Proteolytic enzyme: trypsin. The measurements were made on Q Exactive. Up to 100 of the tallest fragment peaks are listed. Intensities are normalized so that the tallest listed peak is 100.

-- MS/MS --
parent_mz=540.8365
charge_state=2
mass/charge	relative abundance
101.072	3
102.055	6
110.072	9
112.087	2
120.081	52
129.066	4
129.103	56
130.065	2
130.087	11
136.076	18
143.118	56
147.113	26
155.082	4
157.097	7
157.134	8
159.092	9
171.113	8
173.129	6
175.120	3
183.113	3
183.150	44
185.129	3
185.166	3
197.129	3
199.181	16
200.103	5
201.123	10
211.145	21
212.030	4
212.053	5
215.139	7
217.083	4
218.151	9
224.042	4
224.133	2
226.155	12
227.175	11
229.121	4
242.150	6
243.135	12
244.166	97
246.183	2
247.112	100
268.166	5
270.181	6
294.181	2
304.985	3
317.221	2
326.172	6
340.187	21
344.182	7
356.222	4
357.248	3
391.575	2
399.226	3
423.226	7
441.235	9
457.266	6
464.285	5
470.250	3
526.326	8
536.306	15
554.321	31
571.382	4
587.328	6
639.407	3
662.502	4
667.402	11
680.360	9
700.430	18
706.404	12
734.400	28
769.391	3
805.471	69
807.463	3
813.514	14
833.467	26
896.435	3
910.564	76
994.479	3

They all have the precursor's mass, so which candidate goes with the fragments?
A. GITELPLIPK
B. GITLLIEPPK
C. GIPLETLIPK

Answer: C

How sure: 0.99
Fragment matches: 102.06 immonium E; 129.10 y1-H2O; 130.09 y1-NH3; 143.12 a2; 147.11 y1; 171.11 b2; 226.16 y2-H2O; 244.17 y2; 268.17 b3; 326.17 internal-LET-H2O; 340.19 internal-PLE; 344.18 internal-LET; 357.25 y3; 441.24 internal-PLET; 457.27 internal-LETL; 554.32 internal-PLETL; 571.38 y5; 667.40 internal-PLETLI; 700.43 y6; 813.51 y7; 910.56 y8